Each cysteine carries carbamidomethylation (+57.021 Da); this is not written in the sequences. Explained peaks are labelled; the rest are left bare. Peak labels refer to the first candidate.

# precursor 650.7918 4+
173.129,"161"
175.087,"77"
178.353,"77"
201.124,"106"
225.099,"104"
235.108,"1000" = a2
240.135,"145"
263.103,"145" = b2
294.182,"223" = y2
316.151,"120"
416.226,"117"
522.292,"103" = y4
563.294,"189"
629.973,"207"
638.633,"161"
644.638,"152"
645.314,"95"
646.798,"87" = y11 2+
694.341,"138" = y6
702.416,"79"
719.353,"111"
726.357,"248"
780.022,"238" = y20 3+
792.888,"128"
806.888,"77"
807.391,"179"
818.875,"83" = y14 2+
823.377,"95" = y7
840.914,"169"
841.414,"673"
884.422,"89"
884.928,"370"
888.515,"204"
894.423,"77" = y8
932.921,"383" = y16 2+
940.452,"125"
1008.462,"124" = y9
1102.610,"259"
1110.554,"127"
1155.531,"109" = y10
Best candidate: DFTDEKPMAWSHFNAEGDVEFK 0.99
Molecular formula: C117H162N28O38S | Calculated mass: 2599.1326 Da | Mass error: +2.1 ppm | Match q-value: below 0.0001 | Neutral mass: 2599.138 Da | Order not fixed by the main ion series: D1-F2, T3-K6, P7-M8, A9-S11, G17-D18, V19-E20, F21-K22

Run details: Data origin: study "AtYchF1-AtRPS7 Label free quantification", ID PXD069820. Sampled organism(s): Arabidopsis thaliana. Experimental condition: material: whole seedlings; time: 11 days old. Protein digestion was performed with trypsin. Data were collected with HCD fragmentation on Orbitrap Fusion Lumos.